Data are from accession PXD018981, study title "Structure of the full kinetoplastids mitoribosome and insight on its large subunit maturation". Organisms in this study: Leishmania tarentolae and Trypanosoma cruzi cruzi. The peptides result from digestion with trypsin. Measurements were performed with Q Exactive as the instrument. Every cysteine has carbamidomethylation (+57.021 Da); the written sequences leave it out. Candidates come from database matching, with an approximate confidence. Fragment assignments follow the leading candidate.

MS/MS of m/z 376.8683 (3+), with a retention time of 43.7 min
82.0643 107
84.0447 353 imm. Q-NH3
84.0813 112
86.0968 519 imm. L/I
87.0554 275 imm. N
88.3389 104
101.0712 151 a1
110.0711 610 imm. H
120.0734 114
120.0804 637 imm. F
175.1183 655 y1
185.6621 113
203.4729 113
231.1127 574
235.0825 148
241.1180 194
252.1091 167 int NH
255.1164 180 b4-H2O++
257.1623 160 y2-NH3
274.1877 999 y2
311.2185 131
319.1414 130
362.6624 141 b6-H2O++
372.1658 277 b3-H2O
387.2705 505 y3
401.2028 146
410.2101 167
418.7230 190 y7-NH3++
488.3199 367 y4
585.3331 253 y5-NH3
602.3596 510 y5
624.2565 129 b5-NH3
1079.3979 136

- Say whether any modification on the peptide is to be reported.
  No, nothing to report.

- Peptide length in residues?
  Length: 9 residues.

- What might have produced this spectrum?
  1) QFNHNTLVR, probability 99%

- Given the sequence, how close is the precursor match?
  The deviation from the calculated m/z of 376.8685 is -0.5 ppm.

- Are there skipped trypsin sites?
  No, none.

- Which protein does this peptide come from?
  Uncharacterized protein (C3747_22g1705c, A0A2V2WK95, Trypanosoma cruzi), residues 112 to 120.